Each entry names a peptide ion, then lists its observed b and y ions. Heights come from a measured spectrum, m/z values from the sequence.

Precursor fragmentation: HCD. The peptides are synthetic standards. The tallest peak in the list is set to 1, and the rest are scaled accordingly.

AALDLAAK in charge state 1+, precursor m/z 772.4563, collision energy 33
371.193[1.000] "b4", 289.187[0.510] "y3", 402.271[0.410] "y4"
484.277[0.340] "b5", 555.314[0.290] "b6", 218.150[0.210] "y2"
517.298[0.190] "y5", 256.166[0.170] "b3", 143.081[0.130] "b2"
147.113[0.120] "y1", 630.382[0.100] "y6", 626.351[0.080] "b7"
701.419[0.050] "y7"

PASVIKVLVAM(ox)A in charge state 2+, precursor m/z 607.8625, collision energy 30
237.090[1.000] "y2", 169.097[0.910] "b2", 308.127[0.650] "y3"
1046.628[0.640] "y10", 256.129[0.530] "b3", 355.198[0.510] "b4"
907.598[0.510] "b9", 695.445[0.440] "b7", 860.527[0.440] "y8"
468.282[0.410] "b5", 747.443[0.360] "y7", 978.635[0.360] "b10"
808.529[0.330] "b8", 1117.665[0.220] "y11", 489.821[0.180] "b10^2"
520.280[0.170] "y5", 596.377[0.150] "b6", 959.596[0.140] "y9"
407.196[0.130] "y4", 563.339[0.100] "b11^2"

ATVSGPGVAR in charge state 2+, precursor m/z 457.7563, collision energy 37
643.352[1.000] "y7", 556.320[0.370] "y6", 742.421[0.320] "y8"
499.299[0.220] "y5", 173.092[0.140] "b2", 175.119[0.100] "y1"
250.153[0.080] "y5^2", 402.246[0.060] "y4", 246.156[0.040] "y2"
843.468[0.020] "y9", 278.664[0.010] "y6^2", 345.224[0.010] "y3"

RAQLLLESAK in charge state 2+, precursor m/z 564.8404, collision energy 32
824.499[1.000] "b7", 147.113[0.944] "y1", 582.372[0.944] "b5"
305.182[0.833] "y3", 695.456[0.778] "b6", 982.568[0.667] "b9"
218.150[0.556] "y2", 911.531[0.556] "b8", 434.225[0.278] "y4"
469.288[0.278] "b4", 547.309[0.222] "y5", 291.690[0.167] "b5^2"
348.232[0.167] "b6^2", 412.753[0.111] "b7^2", 356.204[0.056] "b3"
456.269[0.056] "b8^2", 660.393[0.056] "y6"

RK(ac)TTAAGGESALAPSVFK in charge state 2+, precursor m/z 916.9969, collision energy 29
1256.659[1.000] "b13", 577.334[0.700] "y5", 294.181[0.370] "y2"
1185.622[0.320] "b12", 1072.538[0.220] "b11", 648.372[0.180] "y6"
147.113[0.140] "y1", 593.315[0.140] "b12^2", 536.773[0.130] "b11^2"
1539.812[0.130] "b16", 914.469[0.110] "b9", 501.254[0.100] "b10^2"
393.250[0.060] "y3", 628.833[0.050] "b13^2", 761.456[0.040] "y7"

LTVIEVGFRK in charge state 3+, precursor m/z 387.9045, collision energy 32
735.415[1.000] "y6", 606.372[0.730] "y5", 507.304[0.630] "y4"
848.499[0.590] "y7", 215.139[0.300] "b2", 424.753[0.190] "y7^2"
508.300[0.160] "b9^2", 303.690[0.080] "y5^2", 314.207[0.070] "b3"
368.211[0.060] "y6^2", 450.282[0.060] "y3", 474.287[0.040] "y8^2"
147.113[0.030] "y1", 254.156[0.030] "y4^2", 303.214[0.030] "y2"
524.811[0.020] "y9^2", 947.567[0.010] "y8"

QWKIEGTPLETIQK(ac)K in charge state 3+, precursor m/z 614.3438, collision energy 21
499.798[1.000] "y8^2", 788.451[0.430] "y6", 659.409[0.340] "y5"
843.436[0.250] "b7", 445.277[0.170] "y3", 591.811[0.170] "b10^2"
558.361[0.160] "y4", 527.290[0.120] "b9^2", 470.748[0.110] "b8^2"
998.588[0.110] "y8", 901.535[0.090] "y7", 642.335[0.050] "b11^2"
147.113[0.040] "y1", 317.218[0.040] "y2", 394.729[0.040] "y6^2"
422.222[0.040] "b7^2", 330.208[0.030] "y5^2", 550.322[0.030] "y9^2"
763.943[0.030] "y13^2", 847.959[0.030] "b14^2", 1053.573[0.030] "b9"
343.187[0.020] "b5^2"

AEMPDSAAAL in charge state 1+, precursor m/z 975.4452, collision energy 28
644.325[1.000] "y7", 773.313[0.570] "b8", 702.276[0.480] "b7"
844.351[0.390] "b9", 775.365[0.260] "y8", 631.239[0.160] "b6"
201.087[0.150] "b2", 332.127[0.130] "b3", 544.207[0.040] "b5"
429.180[0.030] "b4", 432.245[0.030] "y5", 203.139[0.020] "y2"
274.176[0.010] "y3", 345.213[0.010] "y4"

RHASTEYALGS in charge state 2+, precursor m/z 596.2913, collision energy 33
916.427[1.000] "b8", 423.199[0.740] "b7^2", 682.327[0.560] "b6"
458.717[0.490] "b8^2", 845.390[0.370] "b7", 341.667[0.270] "b6^2"
163.071[0.160] "y2", 1029.511[0.150] "b9", 276.155[0.090] "y3"
106.050[0.080] "y1", 515.259[0.050] "b9^2", 365.204[0.040] "b3"
553.284[0.040] "b5", 452.236[0.030] "b4", 543.770[0.030] "b10^2"
898.415[0.030] "y9", 277.146[0.020] "b5^2", 294.167[0.020] "b2"
347.193[0.020] "y4", 1086.533[0.020] "b10", 827.378[0.010] "y8"

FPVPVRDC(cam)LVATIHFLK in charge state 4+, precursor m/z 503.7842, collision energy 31
834.966[1.000] "y14^2", 556.980[0.860] "y14^3", 829.493[0.620] "y7"
245.128[0.450] "b2", 544.324[0.330] "y4", 521.326[0.310] "y9^2"
758.456[0.300] "y6", 658.855[0.290] "y11^2", 736.906[0.240] "y12^2"
147.113[0.210] "y1", 601.342[0.180] "y10^2", 407.265[0.170] "y3"
657.408[0.160] "y5", 415.250[0.150] "y7^2", 272.666[0.130] "y4^2"
928.561[0.130] "y8", 786.440[0.110] "y13^2", 344.197[0.090] "b3"
542.784[0.090] "b9^2", 260.197[0.080] "y2", 379.732[0.080] "y6^2"
590.003[0.080] "y15^3", 486.242[0.070] "b8^2", 622.354[0.060] "y16^3"
622.675[0.060] "b16^3", 1041.646[0.050] "y9", 329.208[0.040] "y5^2"
592.318[0.040] "b10^2", 884.501[0.040] "y15^2", 535.957[0.030] "b14^3"
439.573[0.020] "y11^3", 524.629[0.020] "y13^3", 584.980[0.020] "b15^3"
627.837[0.020] "b11^2", 1084.561[0.020] "b9"

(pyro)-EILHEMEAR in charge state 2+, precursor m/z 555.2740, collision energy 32
386.674[1.000] "y6^2", 635.282[0.760] "y5", 246.156[0.390] "y2"
506.239[0.350] "y4", 772.341[0.330] "y6", 475.266[0.260] "b4"
443.216[0.240] "y7^2", 604.309[0.180] "b5", 864.392[0.130] "b7"
175.119[0.100] "y1", 375.199[0.090] "y3", 735.349[0.070] "b6"
885.425[0.040] "y7", 935.429[0.030] "b8", 225.123[0.010] "b2"
338.207[0.010] "b3", 499.758[0.010] "y8^2"

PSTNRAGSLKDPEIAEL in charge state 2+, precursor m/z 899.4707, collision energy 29
1127.580[1.000] "b11", 733.884[0.692] "b14^2", 677.341[0.590] "b13^2"
833.923[0.564] "b16^2", 769.402[0.461] "b15^2", 1012.553[0.385] "b10"
671.361[0.359] "y6", 564.294[0.282] "b11^2", 884.458[0.231] "b9"
556.284[0.077] "b5", 612.820[0.077] "b12^2", 627.321[0.077] "b6"
771.374[0.077] "b8", 1353.676[0.077] "b13", 185.092[0.051] "b2"
445.266[0.051] "y4", 684.342[0.051] "b7", 914.483[0.051] "y8"
261.145[0.026] "y2", 332.182[0.026] "y3", 506.780[0.026] "b10^2"

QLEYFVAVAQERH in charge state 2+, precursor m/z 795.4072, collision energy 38
810.422[1.000] "y7", 909.490[0.680] "y8", 1056.558[0.610] "y9"
371.193[0.530] "b3", 156.077[0.480] "y1", 242.150[0.460] "b2"
640.316[0.440] "y5", 1219.622[0.360] "y10", 739.385[0.350] "y6"
1348.664[0.330] "y11", 312.178[0.190] "y2", 569.279[0.130] "y4"
441.220[0.090] "y3", 534.256[0.050] "b4", 717.872[0.030] "b12^2"

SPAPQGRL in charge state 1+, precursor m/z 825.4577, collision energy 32
694.363[1.000] "b7", 570.336[0.896] "y5", 738.426[0.379] "y7"
481.241[0.345] "b5", 641.373[0.310] "y6", 345.224[0.276] "y3"
538.262[0.241] "b6", 185.092[0.207] "b2", 353.182[0.207] "b4"
288.203[0.172] "y2"